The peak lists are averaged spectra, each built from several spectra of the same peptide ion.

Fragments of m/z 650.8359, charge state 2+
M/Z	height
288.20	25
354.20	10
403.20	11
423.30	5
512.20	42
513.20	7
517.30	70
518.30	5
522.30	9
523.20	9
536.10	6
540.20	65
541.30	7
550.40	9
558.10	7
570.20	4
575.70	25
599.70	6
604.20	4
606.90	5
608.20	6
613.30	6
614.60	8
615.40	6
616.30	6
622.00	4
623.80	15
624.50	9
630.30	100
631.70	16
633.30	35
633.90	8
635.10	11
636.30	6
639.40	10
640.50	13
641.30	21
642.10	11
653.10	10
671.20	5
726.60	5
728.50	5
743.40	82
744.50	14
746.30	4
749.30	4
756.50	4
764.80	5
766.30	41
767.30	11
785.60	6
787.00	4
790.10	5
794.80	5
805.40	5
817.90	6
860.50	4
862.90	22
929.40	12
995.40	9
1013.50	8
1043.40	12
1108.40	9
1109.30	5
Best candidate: EQNWIINDIR - 99%
Monoisotopic mass: 1299.6571 Da
Bonds covered: 7 of 9
Protein's organism: Schizosaccharomyces pombe
Matched peaks: y5 (630.30), y6 (743.40), y4 (517.30), b4-H2O (540.20), b6-H2O (766.30), y2 (288.20), y6+i (744.50), y8 (1043.40), y7 (929.40), y3 (403.20), b3-H2O (354.20), b8-H2O (995.40), y8(2+) (522.30), b8 (1013.50), b4 (558.10), y5-NH3 (613.30), b5 (671.20), y4+i (518.30)

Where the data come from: The origin of the sample is Schizosaccharomyces pombe. The peptide ions were fragmented by CID. Low-resolution MS/MS; allow 0.5 m/z on fragment masses.